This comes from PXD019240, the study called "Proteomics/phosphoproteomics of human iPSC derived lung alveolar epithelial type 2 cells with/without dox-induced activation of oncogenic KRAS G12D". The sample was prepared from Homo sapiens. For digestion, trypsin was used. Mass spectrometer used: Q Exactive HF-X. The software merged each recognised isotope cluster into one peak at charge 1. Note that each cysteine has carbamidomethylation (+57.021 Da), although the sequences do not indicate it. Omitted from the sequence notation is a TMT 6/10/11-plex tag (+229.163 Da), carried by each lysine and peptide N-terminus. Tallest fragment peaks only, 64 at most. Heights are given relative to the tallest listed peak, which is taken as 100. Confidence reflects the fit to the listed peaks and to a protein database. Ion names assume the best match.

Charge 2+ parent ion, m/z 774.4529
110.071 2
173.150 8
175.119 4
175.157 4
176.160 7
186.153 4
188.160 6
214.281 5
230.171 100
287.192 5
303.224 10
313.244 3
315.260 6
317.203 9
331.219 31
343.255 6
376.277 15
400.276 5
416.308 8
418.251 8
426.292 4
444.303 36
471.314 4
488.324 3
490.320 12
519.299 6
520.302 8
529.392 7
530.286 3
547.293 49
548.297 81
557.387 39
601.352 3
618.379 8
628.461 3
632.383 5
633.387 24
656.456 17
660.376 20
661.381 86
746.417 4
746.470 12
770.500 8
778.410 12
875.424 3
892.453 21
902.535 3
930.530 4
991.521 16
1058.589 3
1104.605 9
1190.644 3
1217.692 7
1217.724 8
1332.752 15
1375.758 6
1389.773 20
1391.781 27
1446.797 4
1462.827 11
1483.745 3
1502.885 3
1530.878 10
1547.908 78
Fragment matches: cleaved tag (230.171) | a1 (303.224) | b1 (331.219) | y1 (376.277) | a2 (416.308) | b2-18 (426.292) | b2 (444.303) | y2 (490.320) | a3 (529.392) | b3 (557.387) | y3-17 (601.352) | y3 (618.379) | a4 (628.461) | b4 (656.456) | b5 (770.500) | y4 (778.410) | y5-17 (875.424) | y5 (892.453) | a6 (902.535) | b6 (930.530) | y6 (991.521) | b7 (1058.589) | y7 (1104.605) | y8 (1217.692) | prec (1547.908)
Proposed peptide: TLLVNCQNK
Probability correct: 99%
Formula: C61[13C]8H120N16[15N]2O19S
Calculated mass: 1546.8907 Da
Error: +0.4 ppm
Intensity explained: 48%
Organism: Homo sapiens
Neutral mass: 1546.891 Da
Order not shown by the fragments: none